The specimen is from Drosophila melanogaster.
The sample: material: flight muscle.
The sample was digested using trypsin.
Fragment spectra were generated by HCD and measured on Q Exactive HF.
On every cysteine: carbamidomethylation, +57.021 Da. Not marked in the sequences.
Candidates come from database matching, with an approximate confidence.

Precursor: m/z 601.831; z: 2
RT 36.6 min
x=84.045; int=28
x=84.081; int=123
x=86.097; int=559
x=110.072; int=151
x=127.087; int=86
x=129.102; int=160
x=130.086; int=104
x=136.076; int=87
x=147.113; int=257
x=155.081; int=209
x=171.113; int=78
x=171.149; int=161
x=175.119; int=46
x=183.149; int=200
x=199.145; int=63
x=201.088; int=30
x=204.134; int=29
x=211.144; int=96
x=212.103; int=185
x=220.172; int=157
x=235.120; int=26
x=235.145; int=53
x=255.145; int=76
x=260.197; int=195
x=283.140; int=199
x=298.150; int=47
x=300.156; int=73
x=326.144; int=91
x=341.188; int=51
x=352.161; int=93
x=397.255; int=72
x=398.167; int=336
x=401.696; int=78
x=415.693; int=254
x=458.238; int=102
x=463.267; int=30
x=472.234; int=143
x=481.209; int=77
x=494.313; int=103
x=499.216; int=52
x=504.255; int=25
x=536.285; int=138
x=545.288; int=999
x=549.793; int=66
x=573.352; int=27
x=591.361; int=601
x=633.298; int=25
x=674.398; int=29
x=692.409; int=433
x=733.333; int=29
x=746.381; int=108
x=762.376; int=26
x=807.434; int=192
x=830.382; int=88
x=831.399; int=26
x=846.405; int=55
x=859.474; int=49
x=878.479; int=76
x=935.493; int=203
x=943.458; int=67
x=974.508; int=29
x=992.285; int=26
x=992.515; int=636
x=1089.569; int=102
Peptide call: IPGGADTPPHLK, probability 99%
Theoretical neutral mass: 1201.6455 Da; Share of listed intensity explained: 75%; Bonds covered: 11 of 11; Protein match: Ryanodine receptor (RyR, Q24498); Order not fixed by the main ion series: none
Labelled peaks: 84.081 is imm. K-NH3 | 86.097 is imm. L/I | 110.072 is imm. H | 127.087 is internal PG-CO | 129.102 is y1-H2O | 130.086 is y1-NH3 | 147.113 is y1 | 155.081 is internal PG | 183.149 is a2 | 211.144 is b2 | 212.103 is internal PGG | 235.120 is internal PH | 260.197 is y2 | 283.140 is internal PGGA | 397.255 is y3 | 398.167 is internal PGGAD | 472.234 is b10++ | 494.313 is y4 | 499.216 is internal PGGADT | 536.285 is y11-H2O++ | 545.288 is y11++ | 591.361 is y5 | 674.398 is y6-H2O | 692.409 is y6 | 807.434 is y7 | 878.479 is y8 | 935.493 is y9 | 943.458 is b10 | 974.508 is y10-H2O | 992.515 is y10 | 1089.569 is y11